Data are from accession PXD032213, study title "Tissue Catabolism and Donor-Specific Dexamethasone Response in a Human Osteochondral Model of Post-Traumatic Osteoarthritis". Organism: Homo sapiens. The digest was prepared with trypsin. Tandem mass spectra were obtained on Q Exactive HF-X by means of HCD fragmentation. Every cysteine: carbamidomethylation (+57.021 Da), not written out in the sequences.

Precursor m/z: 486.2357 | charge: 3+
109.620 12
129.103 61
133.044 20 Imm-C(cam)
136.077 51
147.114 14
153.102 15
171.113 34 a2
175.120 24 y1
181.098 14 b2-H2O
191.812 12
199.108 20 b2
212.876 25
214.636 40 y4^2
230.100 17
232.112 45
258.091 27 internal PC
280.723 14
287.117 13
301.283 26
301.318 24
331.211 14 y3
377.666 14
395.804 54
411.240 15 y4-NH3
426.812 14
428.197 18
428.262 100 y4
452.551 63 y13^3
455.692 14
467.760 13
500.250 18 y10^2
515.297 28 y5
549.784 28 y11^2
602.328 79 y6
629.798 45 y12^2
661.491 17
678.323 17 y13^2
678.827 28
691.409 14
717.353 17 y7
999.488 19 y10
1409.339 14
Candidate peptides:
1. TPCVGD(-h2o)KDSSPGVR [85%]
PTMs: dehydration on D6; Theoretical neutral mass: 1455.6776 Da; Mass error: +5.2 ppm; Bond coverage: 10 of 13; Source protein: Aggrecan core protein (ACAN, P16112); Location: 543-556; Organism: Homo sapiens; Observed mass: 1455.685 Da